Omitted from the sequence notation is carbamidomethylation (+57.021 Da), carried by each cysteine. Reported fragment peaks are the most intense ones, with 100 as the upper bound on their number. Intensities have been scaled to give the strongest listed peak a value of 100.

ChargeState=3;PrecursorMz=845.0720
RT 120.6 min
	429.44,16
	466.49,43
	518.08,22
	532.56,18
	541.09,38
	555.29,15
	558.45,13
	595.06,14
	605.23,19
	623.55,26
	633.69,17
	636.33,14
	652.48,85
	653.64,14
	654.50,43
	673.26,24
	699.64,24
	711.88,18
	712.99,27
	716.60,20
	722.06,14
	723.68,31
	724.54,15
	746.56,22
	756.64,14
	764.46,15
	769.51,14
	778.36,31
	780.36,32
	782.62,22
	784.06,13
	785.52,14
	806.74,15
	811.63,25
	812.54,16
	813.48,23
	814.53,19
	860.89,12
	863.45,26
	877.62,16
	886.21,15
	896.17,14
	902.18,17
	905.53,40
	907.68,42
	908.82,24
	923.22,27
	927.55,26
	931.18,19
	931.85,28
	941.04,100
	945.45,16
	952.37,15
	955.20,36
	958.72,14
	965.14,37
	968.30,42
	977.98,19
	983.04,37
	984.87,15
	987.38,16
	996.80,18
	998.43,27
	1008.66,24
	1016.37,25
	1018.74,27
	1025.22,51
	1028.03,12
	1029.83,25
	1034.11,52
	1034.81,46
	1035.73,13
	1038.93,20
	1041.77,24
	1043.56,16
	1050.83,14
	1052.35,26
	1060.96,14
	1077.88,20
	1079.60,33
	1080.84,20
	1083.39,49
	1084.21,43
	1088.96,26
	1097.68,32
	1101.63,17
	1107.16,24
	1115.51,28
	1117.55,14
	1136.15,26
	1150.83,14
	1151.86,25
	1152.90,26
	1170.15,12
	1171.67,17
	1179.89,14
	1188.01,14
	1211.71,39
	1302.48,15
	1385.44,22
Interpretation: TIHQEDELIEIQSDTGAWYQR at M+1
ID confidence: high
Mods: none; Formula: C110H166N30O39; Monoisotopic mass: 2531.1928 Da; Bonds covered: 10 of 20; Source protein: Synaptic vesicle glycoprotein 2A (SV2A, Q29397); Residues: 399-419; Neutral mass: 2532.194 Da (M+1 peak)
Fragment ions: y_3 = 466.49; y_4 = 652.48; y_5 = 723.68; y_6 = 780.36; y_9 = 1083.39; y_10 = 1211.71; y_13++ = 784.06; b_9 = 1079.60; b_10++ = 605.23; b_17++ = 941.04; b_18++ = 1034.11; b_20++ = 1179.89; b_18-H2O++ = 1025.22; y_4 isotope = 653.64

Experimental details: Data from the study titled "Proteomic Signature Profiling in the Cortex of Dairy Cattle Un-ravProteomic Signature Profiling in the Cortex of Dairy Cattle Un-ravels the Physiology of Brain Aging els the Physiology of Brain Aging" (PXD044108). This one is from Bos taurus. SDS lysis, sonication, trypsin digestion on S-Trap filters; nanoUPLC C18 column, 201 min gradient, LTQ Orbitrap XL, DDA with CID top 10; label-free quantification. Recorded for this sample: material: brain cortex; health: healthy; treatment: aged (16-24 years). Proteins were proteolysed with trypsin. Fragment ions were generated by CID. Low-resolution MS/MS; allow 0.5 m/z on fragment masses.